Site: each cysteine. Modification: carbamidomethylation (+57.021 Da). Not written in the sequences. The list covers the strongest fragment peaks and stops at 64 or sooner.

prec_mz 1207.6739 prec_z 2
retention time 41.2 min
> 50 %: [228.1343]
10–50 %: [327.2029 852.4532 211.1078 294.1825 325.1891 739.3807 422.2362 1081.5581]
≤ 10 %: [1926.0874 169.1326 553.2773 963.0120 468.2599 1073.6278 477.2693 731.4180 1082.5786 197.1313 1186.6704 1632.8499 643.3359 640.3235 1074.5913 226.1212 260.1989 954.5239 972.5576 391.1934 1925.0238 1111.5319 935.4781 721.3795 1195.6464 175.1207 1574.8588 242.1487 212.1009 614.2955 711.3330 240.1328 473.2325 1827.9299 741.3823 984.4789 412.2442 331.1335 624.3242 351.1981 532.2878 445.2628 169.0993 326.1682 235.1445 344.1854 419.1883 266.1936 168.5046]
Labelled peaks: 211.1078 = b2-NH3; 228.1343 = b2; 260.1989 = y2; 294.1825 = internal PPV; 325.1891 = internal PVGA; 327.2029 = b3; 473.2325 = b4-NH3; 553.2773 = internal PPVGAM; 731.4180 = y6; 954.5239 = y18-NH3++; 972.5576 = y8; 1073.6278 = y9; 1574.8588 = y14
Possible identities:
1. VQVYPPVGAMSVLTQLQE(+14.02)SLLK	0.35
Observed mass: 2413.333 Da

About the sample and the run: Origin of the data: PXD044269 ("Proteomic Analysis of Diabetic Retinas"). The sample was prepared from Mus musculus. The sample: strain: C57BL/6J; material: retina; extract: global proteome (no glycan enrichment). The digesting enzyme was trypsin. The measurements used LTQ Orbitrap Velos as the mass spectrometer and HCD for fragmentation.